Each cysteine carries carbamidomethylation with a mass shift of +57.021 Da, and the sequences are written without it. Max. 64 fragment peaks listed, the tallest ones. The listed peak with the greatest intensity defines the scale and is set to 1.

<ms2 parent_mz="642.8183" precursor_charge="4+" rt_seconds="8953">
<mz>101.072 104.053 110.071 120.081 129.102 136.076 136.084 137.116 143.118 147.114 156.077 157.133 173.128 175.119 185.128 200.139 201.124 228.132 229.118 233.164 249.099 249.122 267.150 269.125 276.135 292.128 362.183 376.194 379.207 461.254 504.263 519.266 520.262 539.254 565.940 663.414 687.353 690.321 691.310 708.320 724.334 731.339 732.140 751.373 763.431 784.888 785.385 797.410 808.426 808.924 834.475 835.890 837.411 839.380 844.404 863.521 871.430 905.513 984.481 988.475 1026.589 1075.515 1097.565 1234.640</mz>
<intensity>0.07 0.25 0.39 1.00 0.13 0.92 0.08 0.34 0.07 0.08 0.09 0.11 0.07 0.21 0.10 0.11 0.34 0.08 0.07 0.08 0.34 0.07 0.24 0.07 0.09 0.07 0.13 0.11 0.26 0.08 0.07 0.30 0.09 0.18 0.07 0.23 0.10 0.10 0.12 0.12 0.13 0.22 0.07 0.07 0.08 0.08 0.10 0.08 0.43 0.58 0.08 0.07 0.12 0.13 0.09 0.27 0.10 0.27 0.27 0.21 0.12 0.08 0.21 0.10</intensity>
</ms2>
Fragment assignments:
a1: 101.072
immonium M: 104.053
immonium H: 110.071
immonium F: 120.081
immonium Y: 136.076
y1: 175.119
int NL-CO: 200.139
int NL: 228.132
b2-NH3: 249.099
int NPG: 269.125
b3-NH3: 362.183
y3: 376.194
b3: 379.207
b4-NH3: 461.254
int PGNLH: 519.266
y4: 539.254
b6-H2O: 690.321
b6-NH3: 691.310
b6: 708.320
y6: 724.334
y13-NH3++: 751.373
y14++: 808.426
y14++ iso1: 808.924
y7: 837.411
b7: 839.380
y8: 984.481
y17++: 988.475
y9: 1097.565
y10: 1234.640
Call: QHIVN(deam)DMNPGNLHLFINAYNSR
Confidence in the match: 0.80
Could also be: Q(deam)HIVNDMNPGNLHLFINAYNSR (0.15)
Protein: Protein NDRG1 (NDRG1, Q92597) | Residues: 213-234 | Species: Homo sapiens | Observed mass: 2567.244 Da

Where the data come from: The origin of the sample is Homo sapiens. The protease here was trypsin. The peptide ions were fragmented by HCD.